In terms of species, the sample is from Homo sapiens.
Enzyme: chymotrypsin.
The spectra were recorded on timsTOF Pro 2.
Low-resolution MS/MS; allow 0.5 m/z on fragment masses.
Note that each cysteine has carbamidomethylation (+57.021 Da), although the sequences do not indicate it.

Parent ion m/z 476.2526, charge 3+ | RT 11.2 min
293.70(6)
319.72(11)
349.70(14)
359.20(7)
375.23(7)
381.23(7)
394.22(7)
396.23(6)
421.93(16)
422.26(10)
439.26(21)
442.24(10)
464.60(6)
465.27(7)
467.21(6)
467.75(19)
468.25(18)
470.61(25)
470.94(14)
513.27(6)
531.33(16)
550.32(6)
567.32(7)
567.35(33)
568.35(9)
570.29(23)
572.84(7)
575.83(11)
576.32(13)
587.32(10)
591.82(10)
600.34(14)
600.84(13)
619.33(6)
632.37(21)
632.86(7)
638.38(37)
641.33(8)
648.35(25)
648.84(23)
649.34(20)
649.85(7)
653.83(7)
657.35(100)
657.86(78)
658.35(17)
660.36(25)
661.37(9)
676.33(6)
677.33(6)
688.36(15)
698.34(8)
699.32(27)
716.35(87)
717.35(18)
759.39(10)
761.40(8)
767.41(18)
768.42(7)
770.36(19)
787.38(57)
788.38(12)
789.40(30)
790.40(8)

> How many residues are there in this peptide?
It contains 11 residues.

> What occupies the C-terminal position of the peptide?
Y, tyrosine.

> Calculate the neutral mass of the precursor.
It is 1425.736 Da, since (m/z − 1.00728) × 3 gives that value.

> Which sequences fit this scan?
1. LNRFEEAKRTY (confidence 99%)

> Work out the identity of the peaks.
657.35 y10++; 638.38 y5+; 567.35 y4+; 789.40 b6+; 470.61 precursor-H2O+++; 660.36 b5+; 439.26 y3+; 767.41 y6+; 531.33 b4+; 600.34 y9++; 319.72 y5++; 568.35 y4+ isotope; 661.37 b5+ isotope; 790.40 b6+ isotope; 768.42 y6+ isotope; 572.84 b9++; 550.32 y4-NH3+

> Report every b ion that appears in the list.
b4, b5, b6 and b9.

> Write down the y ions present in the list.
y3, y4, y5, y6, y9 and y10.

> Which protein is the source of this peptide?
Stress-induced-phosphoprotein 1 (STIP1, P31948), residues 85 to 95.

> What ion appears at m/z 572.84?
Assignment for m/z 572.84: b9++, i.e. the first 9 residues (LNRFEEAKR), charge 2+.